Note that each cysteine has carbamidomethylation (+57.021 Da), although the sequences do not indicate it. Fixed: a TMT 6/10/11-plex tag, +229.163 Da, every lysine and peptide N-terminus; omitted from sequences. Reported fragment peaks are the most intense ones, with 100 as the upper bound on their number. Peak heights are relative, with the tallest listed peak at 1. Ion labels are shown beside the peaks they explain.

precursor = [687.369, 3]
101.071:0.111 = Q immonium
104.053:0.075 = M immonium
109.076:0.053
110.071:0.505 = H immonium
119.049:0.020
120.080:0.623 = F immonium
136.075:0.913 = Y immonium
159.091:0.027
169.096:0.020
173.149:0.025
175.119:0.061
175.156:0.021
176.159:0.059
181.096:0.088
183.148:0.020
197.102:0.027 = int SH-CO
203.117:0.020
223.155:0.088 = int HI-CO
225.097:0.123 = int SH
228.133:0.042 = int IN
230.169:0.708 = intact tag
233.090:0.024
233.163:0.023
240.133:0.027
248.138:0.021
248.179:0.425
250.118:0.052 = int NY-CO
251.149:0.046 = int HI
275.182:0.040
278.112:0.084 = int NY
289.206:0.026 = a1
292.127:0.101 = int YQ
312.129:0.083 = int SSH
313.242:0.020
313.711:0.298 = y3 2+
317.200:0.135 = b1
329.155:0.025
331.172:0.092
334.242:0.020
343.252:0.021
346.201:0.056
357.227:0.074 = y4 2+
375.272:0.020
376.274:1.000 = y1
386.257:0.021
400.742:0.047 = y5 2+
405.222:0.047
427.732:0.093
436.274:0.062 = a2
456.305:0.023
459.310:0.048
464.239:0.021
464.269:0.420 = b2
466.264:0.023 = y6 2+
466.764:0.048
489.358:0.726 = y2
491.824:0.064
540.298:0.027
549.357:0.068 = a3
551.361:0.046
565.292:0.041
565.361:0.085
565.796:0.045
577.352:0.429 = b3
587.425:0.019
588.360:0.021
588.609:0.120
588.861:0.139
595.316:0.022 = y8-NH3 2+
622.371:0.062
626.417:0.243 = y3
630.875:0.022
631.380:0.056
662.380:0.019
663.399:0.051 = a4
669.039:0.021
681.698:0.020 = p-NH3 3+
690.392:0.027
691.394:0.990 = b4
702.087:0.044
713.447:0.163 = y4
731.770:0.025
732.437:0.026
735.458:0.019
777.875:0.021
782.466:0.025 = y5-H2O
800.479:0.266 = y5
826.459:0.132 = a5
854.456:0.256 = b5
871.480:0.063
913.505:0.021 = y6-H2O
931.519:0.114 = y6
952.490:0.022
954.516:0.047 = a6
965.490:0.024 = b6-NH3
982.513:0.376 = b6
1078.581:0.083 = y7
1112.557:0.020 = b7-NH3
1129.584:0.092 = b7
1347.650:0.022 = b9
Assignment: SFINYQFMSSHIK
Estimated probability: 0.99
Monoisotopic mass: 2059.0967 Da | Backbone bonds with an ion: 12 of 12 | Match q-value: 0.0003 | Species: Mus musculus | Neutral mass: 2059.085 Da | Residues whose order the peaks leave open: none

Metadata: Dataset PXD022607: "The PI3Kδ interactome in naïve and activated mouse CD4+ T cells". Taxonomy: Mus musculus. Experimental condition: material: CD4+ T cell blasts; extract: streptavidin affinity purification; mixed: p110δ-AviTag vs control pull-down, unstimulated vs TCR-stimulated. Proteins were cut into peptides with trypsin. The peptide ions were fragmented by HCD; the mass spectrometer was Q Exactive Plus.